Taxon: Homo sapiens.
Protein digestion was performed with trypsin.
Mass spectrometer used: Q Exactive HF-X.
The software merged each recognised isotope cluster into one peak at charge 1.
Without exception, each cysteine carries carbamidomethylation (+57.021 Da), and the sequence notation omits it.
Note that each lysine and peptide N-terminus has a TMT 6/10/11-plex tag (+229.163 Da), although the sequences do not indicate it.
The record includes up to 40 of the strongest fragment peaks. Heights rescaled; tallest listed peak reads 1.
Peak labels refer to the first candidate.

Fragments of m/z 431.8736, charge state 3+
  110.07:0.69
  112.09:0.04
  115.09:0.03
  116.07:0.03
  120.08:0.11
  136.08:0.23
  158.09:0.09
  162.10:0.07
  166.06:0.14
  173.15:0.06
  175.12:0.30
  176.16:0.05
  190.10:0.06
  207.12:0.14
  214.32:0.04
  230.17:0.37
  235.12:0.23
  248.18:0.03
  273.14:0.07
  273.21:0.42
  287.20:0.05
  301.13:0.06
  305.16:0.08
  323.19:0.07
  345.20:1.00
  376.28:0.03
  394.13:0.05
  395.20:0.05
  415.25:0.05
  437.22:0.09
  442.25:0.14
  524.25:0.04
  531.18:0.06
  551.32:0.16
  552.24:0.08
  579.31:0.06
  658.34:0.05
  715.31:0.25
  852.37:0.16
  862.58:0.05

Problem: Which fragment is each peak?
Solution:
mz,ion
110.07,H immonium
112.09,R-NH3 immonium
120.08,F immonium
136.08,Y immonium
158.09,y1-NH3
175.12,y1
207.12,PH-CO internal
230.17,intact tag
235.12,PH internal
273.14,HY-CO internal
301.13,HY internal
305.16,y2-NH3
345.20,b1
394.13,YDD internal
437.22,y3
442.25,b2
531.18,HYDD internal
551.32,a3
552.24,y4
579.31,b3
715.31,y5
852.37,y6

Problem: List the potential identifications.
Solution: DPHYDDFR
Est. probability: 99%
Competing matches: nothing close

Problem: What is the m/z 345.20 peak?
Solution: m/z 345.20 is assigned as b1, that is, the first residue (D), charge 1+.